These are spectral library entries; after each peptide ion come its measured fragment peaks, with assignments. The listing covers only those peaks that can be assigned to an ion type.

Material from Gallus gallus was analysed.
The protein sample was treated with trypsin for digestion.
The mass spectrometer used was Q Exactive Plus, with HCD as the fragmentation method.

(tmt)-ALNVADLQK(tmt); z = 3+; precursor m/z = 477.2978
101.071 7 Q immonium
230.169 66 tag ion
244.157 4 y2-NH3++
273.211 4 a1
286.140 3 internal VAD
301.207 20 b1
376.274 97 y1
414.291 28 b2
486.321 6 y2-H2O
487.306 28 y2-NH3
500.335 10 a3
504.333 51 y2
528.332 100 b3
599.409 13 y3-H2O
617.419 13 y3
627.401 34 b4
698.437 8 b5
732.442 23 y4
813.464 50 b6
ID confidence: 99%

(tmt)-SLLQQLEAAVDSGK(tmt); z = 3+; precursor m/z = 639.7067
101.071 24 Q immonium
102.055 8 E immonium
143.081 5 internal AA
201.086 4 internal EA
215.102 5 internal VD
230.170 27 tag ion
242.149 3 internal LQ
243.133 15 internal LE
257.123 9 internal QQ
314.171 5 internal LEA
317.202 5 b1
353.181 8 internal QLE-H2O
371.191 7 internal QLE
376.275 18 y1
430.285 29 b2
433.297 39 y2
515.375 3 a3
520.328 78 y3
543.368 68 b3
617.343 11 y4-H2O
635.355 100 y4
671.428 62 b4
716.414 5 y5-H2O
734.422 43 y5
771.490 8 a5
799.485 97 b5
805.464 18 y6
876.490 18 y7
912.571 16 b6
1005.531 8 y8
1112.643 11 b8
1183.683 7 b9
ID confidence: 99%

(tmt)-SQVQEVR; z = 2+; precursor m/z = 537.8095
101.071 12 Q immonium
102.055 7 E immonium
112.087 9 R-NH3 immonium
158.092 17 y1-NH3
175.119 79 y1
230.170 96 tag ion
257.159 13 y2-NH3
274.187 100 y2
317.203 13 b1
445.261 34 b2
516.329 8 a3
528.801 7 precursor-H2O++
529.297 8 precursor-NH3++
544.329 35 b3
630.360 7 y5
644.392 8 a4
672.386 34 b4
758.411 8 y6
773.438 18 a5
784.396 6 b5-NH3
801.429 62 b5
ID confidence: 99%

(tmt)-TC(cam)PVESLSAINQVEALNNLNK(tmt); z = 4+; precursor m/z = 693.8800
102.055 11 E immonium
173.128 10 internal SL-CO
183.112 11 internal SL-H2O
200.139 8 internal IN-CO
201.122 7 internal SL
228.134 17 internal IN
230.170 54 tag ion
243.108 29 internal NQ
342.176 16 internal NQV
356.192 10 internal INQ
376.274 63 y1
473.291 8 y2-NH3
490.316 100 y2
491.249 73 b2
603.400 31 y3
687.368 48 b4
717.444 16 y4
814.457 15 y5-NH3
816.410 44 b5
831.488 23 y5
885.428 36 b6-H2O
903.441 41 b6
944.565 10 y6
1015.602 12 y7
1016.526 10 b7
1085.547 10 b8-H2O
1103.551 7 b8
1127.624 11 y8-NH3
1144.654 16 y8
1156.580 8 b9-H2O
1174.591 14 b9
1243.733 7 y9
1287.672 7 b10
ID confidence: 99%

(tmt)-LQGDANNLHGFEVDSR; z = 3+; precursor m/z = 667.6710
110.071 69 H immonium
112.087 3 R-NH3 immonium
158.092 6 y1-NH3
175.119 12 y1
177.102 2 internal GF-CO
186.087 3 internal QG
195.087 8 internal HG
205.097 3 internal GF
229.094 2 internal NN
230.170 14 tag ion
244.139 2 y2-H2O
245.124 7 y2-NH3
251.150 3 internal LH
262.151 100 y2
315.258 4 a1
334.139 4 internal GFE
342.153 2 internal HGF
343.253 10 b1
360.151 2 y3-NH3
377.177 3 y3
471.201 4 internal HGFE
471.311 10 b2
473.722 12 y8++
476.245 5 y4
596.815 4 b9++
605.288 4 y5
616.815 2 b10-NH3++
625.326 5 b10++
643.360 29 b4
714.397 14 b5
752.357 9 y6
763.380 3 b12++
809.377 49 y7
828.440 22 b6
870.427 4 b14++
914.488 6 a7
925.454 5 b7-NH3
929.418 2 y8-NH3
942.482 41 b7
946.436 25 y8
1027.569 7 a8
1055.567 15 b8
1059.516 3 y9
ID confidence: 99%